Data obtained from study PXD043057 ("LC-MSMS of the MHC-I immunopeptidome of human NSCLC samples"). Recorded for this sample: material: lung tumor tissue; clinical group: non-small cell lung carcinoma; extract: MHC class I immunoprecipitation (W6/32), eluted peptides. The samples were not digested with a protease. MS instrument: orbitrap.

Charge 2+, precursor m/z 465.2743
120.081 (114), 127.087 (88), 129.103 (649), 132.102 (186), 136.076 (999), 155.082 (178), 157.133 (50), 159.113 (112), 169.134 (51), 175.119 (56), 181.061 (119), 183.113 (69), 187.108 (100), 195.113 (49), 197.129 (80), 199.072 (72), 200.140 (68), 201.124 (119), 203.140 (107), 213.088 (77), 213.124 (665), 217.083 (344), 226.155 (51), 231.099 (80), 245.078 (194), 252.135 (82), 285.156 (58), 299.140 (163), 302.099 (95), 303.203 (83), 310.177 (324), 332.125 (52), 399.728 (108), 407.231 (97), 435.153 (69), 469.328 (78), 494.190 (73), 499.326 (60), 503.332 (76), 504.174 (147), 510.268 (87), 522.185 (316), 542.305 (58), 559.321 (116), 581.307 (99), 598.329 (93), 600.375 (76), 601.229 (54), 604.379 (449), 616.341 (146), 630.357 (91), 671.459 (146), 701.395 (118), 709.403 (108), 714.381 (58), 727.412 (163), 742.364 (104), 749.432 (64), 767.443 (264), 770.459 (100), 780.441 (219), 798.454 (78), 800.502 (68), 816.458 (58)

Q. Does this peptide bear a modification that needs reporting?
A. No modification to report.

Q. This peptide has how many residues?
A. Its length is 8 residues.

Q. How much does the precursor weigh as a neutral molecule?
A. Using (m/z − 1.00728) × 2, the mass is 928.534 Da.

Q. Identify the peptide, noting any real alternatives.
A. EELRAKAL
ID confidence: 95%
Alternatives: n/a

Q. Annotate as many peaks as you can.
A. y1 at 132.102; y2 at 203.140; a2 at 231.099; b7^2 at 399.728; b4-18 at 510.268; b5-18 at 581.307; y6 at 671.459; b6-18 at 709.403; b6 at 727.412; a7 at 770.459; b7-18 at 780.441; b7 at 798.454; y7 at 800.502

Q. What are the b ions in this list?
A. b6 and b7.

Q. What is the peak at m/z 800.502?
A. That peak, m/z 800.502, is y7: the last 7 residues (ELRAKAL), charge 1+.

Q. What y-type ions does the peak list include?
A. y1, y2, y6 and y7.